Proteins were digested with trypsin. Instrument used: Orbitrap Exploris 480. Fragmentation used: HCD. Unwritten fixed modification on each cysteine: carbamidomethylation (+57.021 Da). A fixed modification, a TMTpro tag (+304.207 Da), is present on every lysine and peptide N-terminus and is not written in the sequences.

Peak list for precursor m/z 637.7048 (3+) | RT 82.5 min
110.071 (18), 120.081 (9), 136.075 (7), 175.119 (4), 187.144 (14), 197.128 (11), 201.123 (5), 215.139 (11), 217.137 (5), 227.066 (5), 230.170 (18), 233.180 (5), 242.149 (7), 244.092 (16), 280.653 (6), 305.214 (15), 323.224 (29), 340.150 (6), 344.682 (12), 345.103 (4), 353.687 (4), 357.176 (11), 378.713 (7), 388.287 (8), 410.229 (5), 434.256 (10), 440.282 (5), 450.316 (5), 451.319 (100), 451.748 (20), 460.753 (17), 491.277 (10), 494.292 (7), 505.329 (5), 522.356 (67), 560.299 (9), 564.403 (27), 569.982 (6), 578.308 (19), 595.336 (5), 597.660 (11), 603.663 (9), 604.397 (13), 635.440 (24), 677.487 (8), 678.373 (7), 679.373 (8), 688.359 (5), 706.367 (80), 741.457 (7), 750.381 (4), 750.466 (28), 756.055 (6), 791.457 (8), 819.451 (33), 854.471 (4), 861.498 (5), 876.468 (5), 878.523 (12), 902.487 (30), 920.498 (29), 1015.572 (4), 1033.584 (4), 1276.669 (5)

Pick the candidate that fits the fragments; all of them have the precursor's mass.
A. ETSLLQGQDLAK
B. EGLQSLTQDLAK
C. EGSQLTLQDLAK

EGSQLTLQDLAK, option C.

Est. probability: 99%
Fragment assignments: 451.319 is y1, 522.356 is y2, 635.440 is y3, 750.466 is y4, 878.523 is y5, 434.256 is b1, 491.277 is b2, 578.308 is b3, 706.367 is b4, 819.451 is b5, 920.498 is b6, 1033.584 is b7, 1276.669 is b9, 505.329 is y2-NH3, 861.498 is y5-NH3, 560.299 is b3-H2O, 688.359 is b4-H2O, 902.487 is b6-H2O, 1015.572 is b7-H2O, 678.373 is a4, 791.457 is a5, 187.144 is internal-LT-CO, 197.128 is internal-LT-H2O, 215.139 is internal-LT, 242.149 is internal-QL, 244.092 is internal-QD, 357.176 is internal-LQD, 305.214 is intact tag